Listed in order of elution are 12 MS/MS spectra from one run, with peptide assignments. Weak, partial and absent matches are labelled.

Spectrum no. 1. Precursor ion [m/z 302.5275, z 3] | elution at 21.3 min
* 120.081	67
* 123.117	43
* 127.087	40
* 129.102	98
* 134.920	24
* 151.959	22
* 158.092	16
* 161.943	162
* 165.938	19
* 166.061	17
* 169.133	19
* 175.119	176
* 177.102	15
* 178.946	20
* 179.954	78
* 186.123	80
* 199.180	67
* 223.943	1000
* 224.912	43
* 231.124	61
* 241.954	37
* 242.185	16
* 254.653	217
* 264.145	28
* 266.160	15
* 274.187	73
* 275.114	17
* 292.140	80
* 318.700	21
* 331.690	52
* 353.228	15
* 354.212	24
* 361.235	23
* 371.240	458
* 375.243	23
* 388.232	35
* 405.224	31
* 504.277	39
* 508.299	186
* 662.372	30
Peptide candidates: unknown

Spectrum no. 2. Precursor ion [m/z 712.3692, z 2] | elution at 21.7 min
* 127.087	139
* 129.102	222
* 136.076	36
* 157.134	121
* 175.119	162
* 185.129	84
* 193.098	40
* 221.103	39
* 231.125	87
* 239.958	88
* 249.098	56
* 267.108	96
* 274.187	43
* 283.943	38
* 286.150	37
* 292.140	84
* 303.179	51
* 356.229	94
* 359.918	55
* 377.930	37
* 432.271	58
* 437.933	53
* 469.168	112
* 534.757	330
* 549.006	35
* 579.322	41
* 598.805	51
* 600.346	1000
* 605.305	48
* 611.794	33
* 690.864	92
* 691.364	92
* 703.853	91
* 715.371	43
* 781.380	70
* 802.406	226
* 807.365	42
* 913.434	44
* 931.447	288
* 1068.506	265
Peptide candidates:
- ALK[+43.0058]HESDPTVQR (prob. 85%)
- [+43.0058]-ALKHESDPTVQR (prob. 5%)
These differ only in where the modification sits.
Mods: carbamylation on K3; Elemental formula: C59H98N20O21; Precursor error: +1.6 ppm; Protein match: AP-2 complex subunit alpha (PTSG_08542, F2UJZ7); Location: 376-387; Residues the ladder does not order: A1-L2, P8-V10
Matched peaks (best match): {"a2": 157.134, "y1": 175.119, "b2": 185.129, "internal HE-H2O": 249.098, "internal HE": 267.108, "y2-NH3": 286.150, "y2": 303.179, "b3": 356.229, "internal HESD": 469.168, "y9++": 534.757, "y5": 600.346, "b5-NH3": 605.305, "y10-NH3++": 611.794, "p-NH3++": 703.853, "y6": 715.371, "y7": 802.406, "b7-NH3": 807.365, "y8-H2O": 913.434, "y8": 931.447, "y9": 1068.506}

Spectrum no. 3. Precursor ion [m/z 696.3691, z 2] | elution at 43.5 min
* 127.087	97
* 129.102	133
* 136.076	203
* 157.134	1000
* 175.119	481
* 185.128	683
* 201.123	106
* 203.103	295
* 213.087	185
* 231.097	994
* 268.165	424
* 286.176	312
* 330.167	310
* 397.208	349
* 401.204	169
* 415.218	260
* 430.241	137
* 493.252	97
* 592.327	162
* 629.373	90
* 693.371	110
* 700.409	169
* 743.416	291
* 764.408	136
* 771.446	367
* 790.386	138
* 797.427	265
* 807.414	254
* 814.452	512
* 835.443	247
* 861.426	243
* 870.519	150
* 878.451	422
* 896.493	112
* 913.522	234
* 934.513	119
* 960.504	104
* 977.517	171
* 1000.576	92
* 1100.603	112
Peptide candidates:
- AITEVANTVM[+15.9949]K[+43.0058]R (prob. 90%)
Mods: oxidation on M10 and carbamylation on K11; Elemental formula: C57H102N18O20S; Precursor error: -0.1 ppm; Protein match: Kinesin motor domain-containing protein (PTSG_00960, F2TXZ8); Location: 450-461; Residues the ladder does not order: A1-I2, M10-K11
Matched peaks: {"a2": 157.134, "y1": 175.119, "b2": 185.128, "internal TV": 201.123, "internal TE-CO": 203.103, "internal TE-H2O": 213.087, "internal TE": 231.097, "b3-H2O": 268.165, "b3": 286.176, "internal TEV": 330.167, "b4-H2O": 397.208, "internal TEVA": 401.204, "b4": 415.218, "y3": 493.252, "y4": 592.327, "y5-CH4SO": 629.373, "y5": 693.371, "y6-CH4SO": 743.416, "y6-NH3": 790.386, "y6": 807.414, "y7-CH4SO": 814.452, "y7-NH3": 861.426, "y7": 878.451, "y8-CH4SO": 913.522, "y8": 977.517}

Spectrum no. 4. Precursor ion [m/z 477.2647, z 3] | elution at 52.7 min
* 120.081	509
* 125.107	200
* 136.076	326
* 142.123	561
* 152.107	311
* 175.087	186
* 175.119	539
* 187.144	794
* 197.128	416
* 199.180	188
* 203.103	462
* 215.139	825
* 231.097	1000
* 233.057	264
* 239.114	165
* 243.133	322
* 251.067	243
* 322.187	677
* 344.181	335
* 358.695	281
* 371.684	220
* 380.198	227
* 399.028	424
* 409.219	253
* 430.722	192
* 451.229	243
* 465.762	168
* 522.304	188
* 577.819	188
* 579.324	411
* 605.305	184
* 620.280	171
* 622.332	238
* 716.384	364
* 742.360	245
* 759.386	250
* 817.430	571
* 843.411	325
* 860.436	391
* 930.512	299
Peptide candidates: none found

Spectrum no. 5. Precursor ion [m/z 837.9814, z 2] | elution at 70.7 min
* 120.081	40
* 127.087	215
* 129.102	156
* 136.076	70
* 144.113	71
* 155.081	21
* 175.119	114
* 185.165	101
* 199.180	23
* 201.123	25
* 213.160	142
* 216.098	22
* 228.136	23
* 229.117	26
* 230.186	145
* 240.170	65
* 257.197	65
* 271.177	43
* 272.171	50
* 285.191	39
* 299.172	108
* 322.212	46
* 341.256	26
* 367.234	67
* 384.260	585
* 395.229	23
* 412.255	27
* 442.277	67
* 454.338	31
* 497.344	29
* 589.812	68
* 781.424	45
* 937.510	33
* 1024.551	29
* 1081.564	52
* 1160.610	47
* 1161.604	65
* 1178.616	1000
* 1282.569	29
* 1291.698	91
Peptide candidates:
- IVK[+43.0058]IPGSGVFSSSVVR (prob. 40%)
Matched peaks: {"imm(F)": 120.081, "internal PG-CO": 127.087, "internal PG": 155.081, "y1": 175.119, "a2": 185.165, "b2": 213.160, "internal K[+43.0058]I-CO": 257.197, "internal VK[+43.0058]": 271.177, "internal K[+43.0058]I": 285.191, "b3-NH3": 367.234, "b3": 384.260, "y4-H2O": 442.277, "b4": 497.344, "y12++": 589.812, "y7": 781.424, "y9": 937.510, "y10": 1024.551, "y11": 1081.564, "y12-H2O": 1160.610, "y12-H2O M+1": 1161.604, "y12": 1178.616, "y13": 1291.698}

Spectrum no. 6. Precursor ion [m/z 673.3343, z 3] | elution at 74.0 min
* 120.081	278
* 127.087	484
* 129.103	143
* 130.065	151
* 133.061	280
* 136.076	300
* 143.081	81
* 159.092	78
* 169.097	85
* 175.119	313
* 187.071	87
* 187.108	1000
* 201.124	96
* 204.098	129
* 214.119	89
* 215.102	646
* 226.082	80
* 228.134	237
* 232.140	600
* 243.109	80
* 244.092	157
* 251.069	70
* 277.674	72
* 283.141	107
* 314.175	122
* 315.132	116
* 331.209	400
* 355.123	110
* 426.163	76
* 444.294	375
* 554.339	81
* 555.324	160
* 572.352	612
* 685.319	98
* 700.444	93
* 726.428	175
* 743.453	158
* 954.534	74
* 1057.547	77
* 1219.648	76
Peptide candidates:
- DVVQNEASTCDLK[+43.0058]QLVGR (prob. 40%)
Matched peaks: {"y1": 175.119, "a2": 187.108, "b2": 215.102, "internal NE-H2O": 226.082, "internal VQ": 228.134, "y2": 232.140, "internal QN": 243.109, "internal NE": 244.092, "b3": 314.175, "internal NEA": 315.132, "y3": 331.209, "y4": 444.294, "y5-NH3": 555.324, "y5": 572.352, "b6": 685.319, "y6-NH3": 726.428, "y6": 743.453, "y8-NH3": 954.534, "y9-NH3": 1057.547}

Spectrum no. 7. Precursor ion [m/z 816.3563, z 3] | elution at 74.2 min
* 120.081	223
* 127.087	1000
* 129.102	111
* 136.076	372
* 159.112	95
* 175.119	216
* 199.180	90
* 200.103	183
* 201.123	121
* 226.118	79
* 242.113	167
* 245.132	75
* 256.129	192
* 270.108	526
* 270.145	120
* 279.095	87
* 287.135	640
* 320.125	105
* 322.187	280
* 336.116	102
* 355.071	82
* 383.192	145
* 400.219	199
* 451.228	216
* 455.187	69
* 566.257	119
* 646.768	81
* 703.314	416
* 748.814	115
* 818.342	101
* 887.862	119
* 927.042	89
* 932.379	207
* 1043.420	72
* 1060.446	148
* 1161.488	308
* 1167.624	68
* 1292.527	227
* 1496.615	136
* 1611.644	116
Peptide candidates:
- DK[+43.0058]LSSVYDGFMTQNDHDEFR (prob. 80%)
- [+43.0058]-DKLSSVYDGFMTQNDHDEFR (prob. 10%)
These differ only in where the modification sits.
Protein match: HS24/P52 protein (PTSG_04156, F2U6R9); Location: 654-673
Matched peaks (best match): {"imm(F)": 120.081, "imm(Y)": 136.076, "y1": 175.119, "internal LS": 201.123, "y3++": 226.118, "b2-NH3": 270.108, "internal YD": 279.095, "b2": 287.135, "internal DGF": 320.125, "y2": 322.187, "internal YDG": 336.116, "b3-NH3": 383.192, "b3": 400.219, "y3": 451.228, "y4": 566.257, "y10++": 646.768, "y5": 703.314, "y12++": 748.814, "y6": 818.342, "y14++": 887.862, "y7": 932.379, "y8-NH3": 1043.420, "y8": 1060.446, "y9": 1161.488, "y10": 1292.527, "y12": 1496.615, "y13": 1611.644}

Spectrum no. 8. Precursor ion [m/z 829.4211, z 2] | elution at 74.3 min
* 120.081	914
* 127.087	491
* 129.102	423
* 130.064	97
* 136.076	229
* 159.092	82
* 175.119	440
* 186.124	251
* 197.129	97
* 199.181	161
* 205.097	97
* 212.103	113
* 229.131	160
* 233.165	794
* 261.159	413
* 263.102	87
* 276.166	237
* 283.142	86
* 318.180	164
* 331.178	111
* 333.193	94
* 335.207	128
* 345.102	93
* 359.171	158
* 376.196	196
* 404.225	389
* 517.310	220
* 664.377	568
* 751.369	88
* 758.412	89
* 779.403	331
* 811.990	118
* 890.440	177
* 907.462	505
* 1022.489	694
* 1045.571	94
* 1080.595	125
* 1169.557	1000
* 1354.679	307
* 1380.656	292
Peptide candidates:
- IFGK[+43.0058]FDQDFIQTR (prob. 90%)
Mods: carbamylation on K4; Elemental formula: C76H112N20O22; Precursor error: +1.0 ppm; Protein match: AGC/SGK protein kinase (PTSG_04602, F2U7W9); Location: 99-111; Residues the ladder does not order: I1-F2
Matched peaks: {"imm(F)": 120.081, "y1": 175.119, "internal FG": 205.097, "internal GK[+43.0058]": 229.131, "a2": 233.165, "b2": 261.159, "internal FD": 263.102, "y2": 276.166, "b3": 318.180, "internal FGK[+43.0058]": 376.196, "y3": 404.225, "y4": 517.310, "y5": 664.377, "b6": 751.369, "y6": 779.403, "y7-NH3": 890.440, "y7": 907.462, "y8": 1022.489, "y9": 1169.557, "y11-NH3": 1380.656}

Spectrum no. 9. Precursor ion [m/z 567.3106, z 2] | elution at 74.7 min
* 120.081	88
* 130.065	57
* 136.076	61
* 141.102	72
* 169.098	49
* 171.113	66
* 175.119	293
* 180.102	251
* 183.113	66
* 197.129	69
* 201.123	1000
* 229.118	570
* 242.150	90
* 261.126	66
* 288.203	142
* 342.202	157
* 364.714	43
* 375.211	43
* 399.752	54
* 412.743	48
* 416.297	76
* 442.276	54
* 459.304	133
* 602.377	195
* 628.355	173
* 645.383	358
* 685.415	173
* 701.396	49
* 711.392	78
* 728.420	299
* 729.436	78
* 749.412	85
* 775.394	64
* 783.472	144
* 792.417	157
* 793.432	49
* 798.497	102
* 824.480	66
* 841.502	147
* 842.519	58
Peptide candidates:
- DLLM[+15.9949]WK[+43.0058]IR (prob. 90%)
Mods: oxidation on M4 and carbamylation on K6; Elemental formula: C51H84N14O13S; Precursor error: +0.3 ppm; Protein match: ABC transporter ABCE1 (PTSG_08465, F2UJS2); Location: 427-434; Residues the ladder does not order: D1-L2
Matched peaks: {"y1": 175.119, "a2": 201.123, "b2": 229.118, "internal LM[+15.9949]": 261.126, "y2": 288.203, "b3": 342.202, "y3-NH3": 442.276, "y3": 459.304, "y4-NH3": 628.355, "y4": 645.383, "y5-CH4SO": 728.420, "y5-NH3": 775.394, "y5": 792.417, "y6-CH4SO": 841.502}

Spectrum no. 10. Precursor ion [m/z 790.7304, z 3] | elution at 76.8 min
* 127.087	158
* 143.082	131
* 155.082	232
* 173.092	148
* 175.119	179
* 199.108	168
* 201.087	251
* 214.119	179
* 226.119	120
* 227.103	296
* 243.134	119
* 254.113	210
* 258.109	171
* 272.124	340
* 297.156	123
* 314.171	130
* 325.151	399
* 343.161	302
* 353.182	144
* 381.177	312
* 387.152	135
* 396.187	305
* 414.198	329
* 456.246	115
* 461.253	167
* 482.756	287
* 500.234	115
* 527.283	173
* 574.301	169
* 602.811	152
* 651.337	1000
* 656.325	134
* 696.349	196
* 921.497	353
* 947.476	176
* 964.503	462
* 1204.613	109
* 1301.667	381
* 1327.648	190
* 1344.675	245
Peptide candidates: no reliable match

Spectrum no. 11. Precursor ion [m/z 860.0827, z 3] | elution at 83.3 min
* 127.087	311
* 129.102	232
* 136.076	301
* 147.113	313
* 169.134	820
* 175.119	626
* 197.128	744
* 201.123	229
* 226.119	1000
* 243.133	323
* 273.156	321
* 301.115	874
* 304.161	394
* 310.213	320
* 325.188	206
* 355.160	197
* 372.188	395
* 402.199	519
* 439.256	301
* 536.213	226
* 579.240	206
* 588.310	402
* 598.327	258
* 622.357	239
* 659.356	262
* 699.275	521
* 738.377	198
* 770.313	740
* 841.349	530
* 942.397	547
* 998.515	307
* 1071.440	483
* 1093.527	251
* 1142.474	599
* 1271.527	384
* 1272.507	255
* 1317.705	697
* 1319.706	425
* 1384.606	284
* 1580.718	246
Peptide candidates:
- TK[+43.0058]EPVASIEPVLEAETAAYCEER (prob. 40%)
Matched peaks: {"imm(Y)": 136.076, "internal PV-CO": 169.134, "y1": 175.119, "internal PV": 197.128, "internal SI": 201.123, "internal IE": 243.133, "b2": 273.156, "y2": 304.161, "internal PVL": 310.213, "b3": 402.199, "internal IEPV": 439.256, "y4": 536.213, "y5": 699.275, "b7-H2O": 738.377, "y6": 770.313, "y7": 841.349, "y8": 942.397, "b9": 998.515, "y9": 1071.440, "y10": 1142.474, "y11": 1271.527, "y12": 1384.606, "y14": 1580.718}

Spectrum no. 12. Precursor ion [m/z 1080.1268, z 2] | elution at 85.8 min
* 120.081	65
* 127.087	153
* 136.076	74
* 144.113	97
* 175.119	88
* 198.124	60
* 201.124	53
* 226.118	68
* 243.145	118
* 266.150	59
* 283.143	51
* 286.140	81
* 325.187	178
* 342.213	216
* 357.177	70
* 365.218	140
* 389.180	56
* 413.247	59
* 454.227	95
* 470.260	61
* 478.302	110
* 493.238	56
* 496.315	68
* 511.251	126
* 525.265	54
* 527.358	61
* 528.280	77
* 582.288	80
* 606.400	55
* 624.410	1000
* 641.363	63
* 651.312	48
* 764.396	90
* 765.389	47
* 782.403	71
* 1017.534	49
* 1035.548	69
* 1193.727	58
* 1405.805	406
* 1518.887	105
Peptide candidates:
- K[+43.0058]AVADIIPDLQQSLPPAVIK (prob. 40%)
Matched peaks: {"a1": 144.113, "internal SL": 201.124, "b2-NH3": 226.118, "b2": 243.145, "internal PPA": 266.150, "internal VAD": 286.140, "b3-NH3": 325.187, "b3": 342.213, "internal DLQ": 357.177, "internal PPAV": 365.218, "b4": 413.247, "internal PDLQ": 454.227, "internal PPAVI": 478.302, "b5-NH3": 511.251, "y5": 527.358, "b5": 528.280, "internal PDLQQ": 582.288, "y6": 624.410, "b6": 641.363, "y11": 1193.727, "y13": 1405.805, "y14": 1518.887}

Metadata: Digestion: trypsin.